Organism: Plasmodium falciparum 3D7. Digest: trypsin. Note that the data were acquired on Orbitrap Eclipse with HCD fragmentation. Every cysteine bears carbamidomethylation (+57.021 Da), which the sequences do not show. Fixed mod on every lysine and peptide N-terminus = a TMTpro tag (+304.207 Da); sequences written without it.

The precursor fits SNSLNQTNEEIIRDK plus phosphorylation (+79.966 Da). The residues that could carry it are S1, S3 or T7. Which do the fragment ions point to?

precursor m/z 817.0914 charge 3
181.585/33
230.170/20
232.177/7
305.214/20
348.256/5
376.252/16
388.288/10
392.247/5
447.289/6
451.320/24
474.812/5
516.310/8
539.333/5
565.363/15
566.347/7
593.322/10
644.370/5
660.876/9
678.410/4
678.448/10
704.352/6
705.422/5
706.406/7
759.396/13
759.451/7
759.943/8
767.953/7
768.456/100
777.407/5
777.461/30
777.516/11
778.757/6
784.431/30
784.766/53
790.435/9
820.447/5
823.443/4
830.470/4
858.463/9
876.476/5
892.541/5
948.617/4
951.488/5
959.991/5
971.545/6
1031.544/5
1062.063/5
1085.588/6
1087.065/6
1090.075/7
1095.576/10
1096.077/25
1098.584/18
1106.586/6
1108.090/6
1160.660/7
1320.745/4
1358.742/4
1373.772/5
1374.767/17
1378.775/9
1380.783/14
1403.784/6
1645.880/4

The site is T7: SNSLNQT[+79.9663]NEEIIRDK. There is a fit between b3 at 593.322, b4 at 706.406 and b5 at 820.447 and T7, and none between b3 at 593.322, b4 at 706.406 and b5 at 820.447 and S3. ion(s): b3 at 593.322, b4 at 706.406 and b5 at 820.447 | fits: T7 | does not fit: S1.

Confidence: 99%
Peak identities: 305.214: cleaved tag, 392.247: b1, 451.320: y1, 474.812: y5++, 539.333: y6++, 566.347: y2, 593.322: b3, 660.876: y8++, 678.410: a4, 705.422: y3-NH3, 706.406: b4, 784.431: precursor-H3PO4+++, 784.766: precursor-H3PO4+++ isotope, 820.447: b5, 823.443: y11-H3PO4++, 948.617: y5, 1031.544: b7-H3PO4, 1320.745: y8, 1403.784: y9-H3PO4, 1645.880: y11-H3PO4